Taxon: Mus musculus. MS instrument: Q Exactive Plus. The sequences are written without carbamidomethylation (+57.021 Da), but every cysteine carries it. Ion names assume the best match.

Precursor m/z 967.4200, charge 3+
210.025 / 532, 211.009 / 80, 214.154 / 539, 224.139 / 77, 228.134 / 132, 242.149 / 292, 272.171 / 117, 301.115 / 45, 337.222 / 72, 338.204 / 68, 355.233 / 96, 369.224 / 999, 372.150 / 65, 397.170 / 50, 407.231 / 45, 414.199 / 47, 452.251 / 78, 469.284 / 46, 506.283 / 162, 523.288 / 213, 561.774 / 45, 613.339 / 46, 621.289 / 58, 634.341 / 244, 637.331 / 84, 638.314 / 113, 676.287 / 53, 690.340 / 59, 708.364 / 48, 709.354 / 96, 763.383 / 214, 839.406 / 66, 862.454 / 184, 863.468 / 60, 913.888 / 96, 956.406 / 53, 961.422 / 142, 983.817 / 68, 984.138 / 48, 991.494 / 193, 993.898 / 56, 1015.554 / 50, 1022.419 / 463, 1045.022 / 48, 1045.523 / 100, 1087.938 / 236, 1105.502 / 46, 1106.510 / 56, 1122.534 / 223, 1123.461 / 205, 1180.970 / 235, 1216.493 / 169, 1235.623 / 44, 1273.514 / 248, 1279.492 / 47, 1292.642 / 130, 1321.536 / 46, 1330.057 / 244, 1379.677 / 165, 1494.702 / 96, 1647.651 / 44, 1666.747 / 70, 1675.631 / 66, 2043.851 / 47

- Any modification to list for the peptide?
  No reportable modification.

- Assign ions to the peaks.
  a2 214.15
b2-H2O 224.14
int LN 228.13
b2 242.15
y2 272.17
int NAD 301.12
b3-H2O 337.22
b3-NH3 338.20
b3 355.23
y3 369.22
int NADA 372.15
int LNAD 414.20
b4-NH3 452.25
b4 469.28
y4 506.28
b5-NH3 523.29
y10++ 561.77
y6 634.34
b6-H2O 637.33
b6-NH3 638.31
y13++ 690.34
b7-H2O 708.36
b7-NH3 709.35
y7 763.38
b8-H2O 839.41
y8 862.45
y8 iso1 863.47
y17++ 913.89
prec-H2O+++ 961.42
y9 991.49
y18++ 993.90
y19++ 1022.42
y20++ 1087.94
y10-NH3 1105.50
y10-NH3 iso1 1106.51
y10 1122.53
y21++ 1123.46
y22++ 1180.97
y23++ 1216.49
y11 1235.62
y24++ 1273.51
y12 1292.64
y25-NH3++ 1321.54
y25++ 1330.06
y13 1379.68
y14 1494.70
y16 1666.75
y19 2043.85

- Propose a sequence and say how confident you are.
  QILNADAMGCCGDDSGLMEVEGAHPPR (very high)

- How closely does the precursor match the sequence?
  Error +0.8 ppm vs. calculated m/z 967.4192.